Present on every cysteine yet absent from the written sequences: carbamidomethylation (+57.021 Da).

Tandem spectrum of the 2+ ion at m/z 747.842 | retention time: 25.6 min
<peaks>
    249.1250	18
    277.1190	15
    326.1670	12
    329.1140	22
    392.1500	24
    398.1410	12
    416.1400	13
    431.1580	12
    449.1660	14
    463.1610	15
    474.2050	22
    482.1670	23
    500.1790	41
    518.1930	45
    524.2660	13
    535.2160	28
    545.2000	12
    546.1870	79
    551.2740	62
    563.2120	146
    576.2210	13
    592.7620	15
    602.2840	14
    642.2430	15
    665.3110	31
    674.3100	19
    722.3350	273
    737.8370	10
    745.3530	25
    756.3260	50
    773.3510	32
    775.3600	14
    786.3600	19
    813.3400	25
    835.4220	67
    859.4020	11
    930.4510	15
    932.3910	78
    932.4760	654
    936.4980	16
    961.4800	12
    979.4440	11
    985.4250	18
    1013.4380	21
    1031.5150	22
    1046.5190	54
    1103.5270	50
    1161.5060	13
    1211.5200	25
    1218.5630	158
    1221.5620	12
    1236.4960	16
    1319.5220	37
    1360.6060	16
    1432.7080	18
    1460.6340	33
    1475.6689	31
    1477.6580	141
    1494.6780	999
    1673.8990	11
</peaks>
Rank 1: FEDGNPIGNCMIK
ID confidence: high, 99%
Molecular formula: C63H99N17O21S2
Calculated mass: 1493.6643 Da
Explained intensity: 77%
Bonds covered: 9 of 12
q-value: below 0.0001
Residues whose order the peaks leave open: C10-K13
Fragment matches:
- 249.13: a2
- 277.12: b2
- 392.15: b3
- 416.14: int. EDGN
- 431.16: b4-H2O
- 449.17: b4
- 535.22: a5
- 545.20: b5-H2O
- 546.19: b5-NH3
- 551.27: y4
- 563.21: b5
- 665.31: y5
- 674.31: y12++
- 722.34: y6
- 745.35: a7
- 756.33: b7-NH3
- 773.35: b7
- 813.34: b8-NH3
- 835.42: y7
- 932.48: y8
- 1046.52: y9
- 1103.53: y10
- 1218.56: y11
- 1494.68: precursor

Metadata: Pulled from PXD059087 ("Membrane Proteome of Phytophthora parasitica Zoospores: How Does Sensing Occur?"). Organism(s): Phytophthora nicotianae. Sample details: material: zoospore flagella membrane fraction; time: zoospore stage; medium: V8 liquid medium, then 2% water agar for 7 days, zoospores released in water; extract: membrane-enriched (Mem-PER), SDS-PAGE gel band in-gel tryptic digest. Digested with trypsin. Run on timsTOF Pro.